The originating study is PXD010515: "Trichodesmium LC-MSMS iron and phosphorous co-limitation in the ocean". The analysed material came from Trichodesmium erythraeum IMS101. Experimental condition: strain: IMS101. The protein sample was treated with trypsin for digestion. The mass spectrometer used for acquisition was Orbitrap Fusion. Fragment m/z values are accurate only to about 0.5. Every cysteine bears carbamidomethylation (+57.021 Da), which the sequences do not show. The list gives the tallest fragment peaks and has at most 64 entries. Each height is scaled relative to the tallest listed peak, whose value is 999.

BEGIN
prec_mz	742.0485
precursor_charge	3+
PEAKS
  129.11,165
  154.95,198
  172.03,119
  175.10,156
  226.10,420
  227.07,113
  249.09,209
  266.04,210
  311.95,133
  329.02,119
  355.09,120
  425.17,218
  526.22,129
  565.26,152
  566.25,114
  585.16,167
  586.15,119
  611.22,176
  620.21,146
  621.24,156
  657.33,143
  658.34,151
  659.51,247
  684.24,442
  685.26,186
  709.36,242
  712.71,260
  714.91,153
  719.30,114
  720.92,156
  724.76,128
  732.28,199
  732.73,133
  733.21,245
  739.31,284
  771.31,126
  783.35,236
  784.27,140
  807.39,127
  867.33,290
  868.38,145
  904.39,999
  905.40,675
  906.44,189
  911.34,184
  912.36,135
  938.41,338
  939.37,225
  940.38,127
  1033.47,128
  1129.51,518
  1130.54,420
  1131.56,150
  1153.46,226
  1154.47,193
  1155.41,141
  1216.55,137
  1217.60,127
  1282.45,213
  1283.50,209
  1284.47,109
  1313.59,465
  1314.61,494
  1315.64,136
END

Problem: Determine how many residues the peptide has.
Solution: Its length is 20 residues.

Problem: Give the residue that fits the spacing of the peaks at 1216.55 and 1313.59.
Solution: A gap of 97.04 fits proline (P), residue mass 97.05.

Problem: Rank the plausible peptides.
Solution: {"HQM[+15.9949]TAVVQPSPKPNSGNFLR": "confident"}

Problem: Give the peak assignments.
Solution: 175.10: y1 +R, 807.39: y7, 904.39: y8 +P, 1129.51: y10 +PK, 565.26: y10^2, 1216.55: y11 +S, 1313.59: y12 +P, 657.33: y12^2, 771.31: y14^2 +VQ, 266.04: b2 +HQ, 585.16: b5 +M[+15.9949]TA, 684.24: b6 +V, 783.35: b7 +V, 911.34: b8 +Q, 709.36: b13^2, 685.26: b6 iso1, 784.27: b7 iso1, 905.40: y8 iso1, 912.36: b8 iso1, 1130.54: y10 iso1, 1217.60: y11 iso1

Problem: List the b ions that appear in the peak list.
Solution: b2, b5, b6, b7, b8 and b13.

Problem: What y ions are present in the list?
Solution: y1, y7, y8, y10, y11, y12 and y14.

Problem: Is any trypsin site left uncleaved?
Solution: None.